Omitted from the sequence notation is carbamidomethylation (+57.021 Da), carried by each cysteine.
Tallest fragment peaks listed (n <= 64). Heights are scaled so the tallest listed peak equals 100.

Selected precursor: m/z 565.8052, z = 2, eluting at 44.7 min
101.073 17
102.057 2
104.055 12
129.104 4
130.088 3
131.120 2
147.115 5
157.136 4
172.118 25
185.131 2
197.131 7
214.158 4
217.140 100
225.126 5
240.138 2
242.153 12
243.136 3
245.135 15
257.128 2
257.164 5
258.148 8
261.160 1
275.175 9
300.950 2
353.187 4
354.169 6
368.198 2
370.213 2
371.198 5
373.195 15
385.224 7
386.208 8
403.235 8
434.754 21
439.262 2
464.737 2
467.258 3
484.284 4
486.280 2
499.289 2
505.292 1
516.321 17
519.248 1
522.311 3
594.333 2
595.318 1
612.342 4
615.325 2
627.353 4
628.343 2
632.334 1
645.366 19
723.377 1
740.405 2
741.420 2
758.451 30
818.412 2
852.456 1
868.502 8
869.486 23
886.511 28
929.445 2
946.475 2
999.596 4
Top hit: AIQWLEENK
Certainty: 90%
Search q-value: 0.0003
Protein match: Leucine--tRNA ligase (leuS, A0A2X0SDT2)
Protein's organism: Brochothrix thermosphacta
Stretches of unproven order: A1-I2
Peak labels: y1 (147.115); y2 (261.160); y4 (519.248); y5 (632.334); y6 (818.412); y7 (946.475); b2 (185.131); y1-H2O (129.104); y1-NH3 (130.088); y7-NH3 (929.445); y7-H2O++ (464.737); a2 (157.136); Q immonium (101.073); E immonium (102.057)
Probably co-isolated: MIQLELQQK/2 at m/z 565.82, with b2 (245.135); y2 (275.175); b3 (373.195); y3 (403.235); b4 (486.280); y4 (516.321); b5 (615.325); y5 (645.366); y6 (758.451); y7 (886.511); y8 (999.596)

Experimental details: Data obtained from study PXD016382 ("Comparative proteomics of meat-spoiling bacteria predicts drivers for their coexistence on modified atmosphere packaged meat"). Sample conditions: material: bacterial cells; medium: meat simulation medium; time: exponential growth phase. Cleavage enzyme: trypsin. The peptide ions were fragmented by HCD; the mass spectrometer was Q Exactive HF-X.